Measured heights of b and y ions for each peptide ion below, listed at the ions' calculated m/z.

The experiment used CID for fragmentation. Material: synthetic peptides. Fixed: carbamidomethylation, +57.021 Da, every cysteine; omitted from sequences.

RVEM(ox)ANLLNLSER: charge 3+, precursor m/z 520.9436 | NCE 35
175.119 [2%] y1
304.162 [8%] y2
309.664 [8%] y5²⁺
359.171 [19%] b6²⁺
366.206 [12%] y6²⁺
385.219 [2%] b3
391.194 [40%] y3
415.713 [65%] b7²⁺
422.748 [5%] y7²⁺
472.255 [64%] b8²⁺
479.769 [2%] y8²⁺
504.278 [26%] y4
515.288 [8%] y9²⁺
529.277 [7%] b9²⁺
532.255 [4%] b4
585.819 [54%] b10²⁺
603.292 [4%] b5
618.321 [100%] y5
629.335 [10%] b11²⁺
693.856 [3%] b12²⁺
717.335 [20%] b6
731.405 [35%] y6
830.419 [35%] b7
844.489 [6%] y7
943.503 [5%] b8

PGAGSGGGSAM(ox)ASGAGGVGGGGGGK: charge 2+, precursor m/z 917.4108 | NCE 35
261.156 [4%] y3
318.177 [4%] y4
375.199 [17%] y5
432.220 [17%] y6
489.242 [100%] y7
541.237 [9%] b8
588.310 [17%] y8
603.780 [4%] y16²⁺
628.269 [4%] b9
645.331 [26%] y9
675.807 [4%] y18²⁺
699.306 [22%] b10
702.353 [74%] y10
732.828 [13%] y20²⁺
773.390 [61%] y11
804.855 [35%] y22²⁺
830.411 [83%] y12
840.374 [30%] y23²⁺
846.341 [30%] b11
868.884 [39%] y24²⁺
988.481 [65%] y14
1004.410 [13%] b13
1132.469 [22%] b15
1135.516 [35%] y15
1189.490 [9%] b16
1206.553 [26%] y16
1293.585 [9%] y17
1345.580 [22%] b18
1350.607 [17%] y18
1402.602 [13%] b19
1407.628 [13%] y19
1459.623 [9%] b20
1464.650 [26%] y20
1608.703 [9%] y22
1679.740 [4%] y23
1687.709 [4%] b24

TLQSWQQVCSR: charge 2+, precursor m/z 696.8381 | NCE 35
215.139 [4%] b2
262.151 [12%] y2
343.198 [6%] b3
422.182 [60%] y3
430.230 [4%] b4
482.227 [1%] y7²⁺
521.250 [27%] y4
589.772 [100%] y9²⁺
616.309 [13%] b5
646.314 [3%] y10²⁺
649.309 [35%] y5
744.367 [12%] b6
777.367 [54%] y6
872.426 [13%] b7
963.447 [23%] y7
971.495 [24%] b8
1050.479 [67%] y8
1131.525 [13%] b9
1178.537 [13%] y9
1218.557 [5%] b10

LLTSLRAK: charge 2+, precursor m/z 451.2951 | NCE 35
147.113 [1%] y1
218.150 [1%] y2
227.175 [21%] b2
328.223 [6%] b3
338.211 [38%] y6²⁺
374.251 [5%] y3
378.242 [2%] b7²⁺
394.753 [21%] y7²⁺
415.255 [1%] b4
487.335 [8%] y4
574.367 [23%] y5
675.415 [100%] y6
684.440 [2%] b6
755.477 [5%] b7
788.499 [4%] y7

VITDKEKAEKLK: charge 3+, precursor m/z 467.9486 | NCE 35
213.160 [8%] b2
358.737 [1%] y6²⁺
429.234 [3%] b4
487.306 [6%] y8²⁺
544.819 [3%] y9²⁺
571.824 [2%] b10²⁺
588.372 [2%] y5
595.343 [100%] y10²⁺
628.366 [2%] b11²⁺
651.885 [14%] y11²⁺

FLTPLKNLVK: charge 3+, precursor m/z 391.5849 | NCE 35
147.113 [3%] y1
261.160 [15%] b2
357.747 [2%] y6²⁺
362.207 [3%] b3
406.274 [19%] y7²⁺
407.745 [1%] b7²⁺
456.797 [100%] y8²⁺
464.287 [1%] b8²⁺
473.308 [4%] y4
513.340 [35%] y9²⁺
601.403 [1%] y5
927.566 [1%] b8